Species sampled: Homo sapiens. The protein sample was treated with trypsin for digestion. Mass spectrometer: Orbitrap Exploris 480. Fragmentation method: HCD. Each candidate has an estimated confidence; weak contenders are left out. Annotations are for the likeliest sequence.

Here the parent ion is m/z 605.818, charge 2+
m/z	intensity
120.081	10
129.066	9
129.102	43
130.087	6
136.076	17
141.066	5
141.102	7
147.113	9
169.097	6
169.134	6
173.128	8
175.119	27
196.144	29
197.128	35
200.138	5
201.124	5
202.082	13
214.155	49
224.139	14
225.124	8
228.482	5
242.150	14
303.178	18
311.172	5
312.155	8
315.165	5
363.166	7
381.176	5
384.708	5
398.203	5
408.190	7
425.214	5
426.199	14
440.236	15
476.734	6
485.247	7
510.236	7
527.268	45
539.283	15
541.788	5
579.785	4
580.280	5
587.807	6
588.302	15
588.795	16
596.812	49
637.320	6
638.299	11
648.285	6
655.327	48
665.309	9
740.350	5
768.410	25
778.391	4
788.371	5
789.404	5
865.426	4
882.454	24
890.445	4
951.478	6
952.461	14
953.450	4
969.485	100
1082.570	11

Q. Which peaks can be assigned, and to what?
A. {"175.119": "y1", "303.178": "y2", "440.236": "y3", "527.268": "y4", "655.327": "y5", "768.410": "y6", "384.708": "y6^2+", "882.454": "y7", "969.485": "y8", "485.247": "y8^2+", "1082.570": "y9", "541.788": "y9^2+", "242.150": "b2", "637.320": "y5-H2O", "638.299": "y5-NH3", "865.426": "y7-NH3", "951.478": "y8-H2O", "952.461": "y8-NH3", "476.734": "y8-NH3^2+", "224.139": "b2-H2O", "225.124": "b2-NH3", "311.172": "b3-H2O", "312.155": "b3-NH3", "425.214": "b4-H2O", "426.199": "b4-NH3", "539.283": "b5-NH3", "890.445": "b8-H2O", "214.155": "a2", "596.812": "prec-H2O^2+", "173.128": "LS-CO internal", "201.124": "LS internal", "202.082": "SN internal", "315.165": "LSN internal"}

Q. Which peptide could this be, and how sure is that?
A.
1. QLSNLQSHQR, 99%